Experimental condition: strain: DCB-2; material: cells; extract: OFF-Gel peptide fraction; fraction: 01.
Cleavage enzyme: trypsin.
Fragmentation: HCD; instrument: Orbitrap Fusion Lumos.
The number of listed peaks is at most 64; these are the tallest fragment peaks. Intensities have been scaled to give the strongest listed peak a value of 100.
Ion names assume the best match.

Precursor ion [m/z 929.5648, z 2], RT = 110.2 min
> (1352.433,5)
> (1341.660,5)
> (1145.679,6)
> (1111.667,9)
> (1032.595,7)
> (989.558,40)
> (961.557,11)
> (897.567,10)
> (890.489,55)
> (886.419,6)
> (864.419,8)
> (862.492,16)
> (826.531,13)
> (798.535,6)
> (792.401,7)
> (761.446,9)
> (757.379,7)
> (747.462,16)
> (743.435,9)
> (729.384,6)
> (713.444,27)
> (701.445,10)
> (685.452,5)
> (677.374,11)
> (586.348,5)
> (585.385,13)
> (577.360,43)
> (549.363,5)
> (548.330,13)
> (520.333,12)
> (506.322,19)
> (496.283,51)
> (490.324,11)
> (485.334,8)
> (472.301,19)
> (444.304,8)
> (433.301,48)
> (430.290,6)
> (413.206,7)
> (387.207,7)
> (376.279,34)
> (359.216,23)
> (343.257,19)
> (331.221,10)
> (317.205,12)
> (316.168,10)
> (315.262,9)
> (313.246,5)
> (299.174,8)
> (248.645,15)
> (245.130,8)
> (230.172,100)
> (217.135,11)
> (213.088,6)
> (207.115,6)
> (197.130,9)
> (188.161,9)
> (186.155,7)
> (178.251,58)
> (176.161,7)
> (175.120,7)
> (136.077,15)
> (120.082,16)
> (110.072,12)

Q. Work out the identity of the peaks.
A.
y1 +K[TMT6plex]: 376.279
y3 +GS: 520.333
y6 +GGI: 747.462
y7 +D: 862.492
y8 +V: 961.557
y9 +A: 1032.595
y10 +L: 1145.679
b1 +[TMT6plex]-E: 359.216
b2 +L: 472.301
b3 +L: 585.385
b4 +Q: 713.444
b5 +L: 826.531
b6 +A: 897.567
b8 +VD: 1111.667
a1: 331.221
a2: 444.304
a4: 685.452
a5: 798.535
intact tag: 230.172

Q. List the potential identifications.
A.
1. [TMT6plex]-ELLQLAVDGGIGSK[TMT6plex] (95%)

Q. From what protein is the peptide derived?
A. CRISPR-associated endoribonuclease (Dhaf_3942, B8FSG8), residues 220 to 233.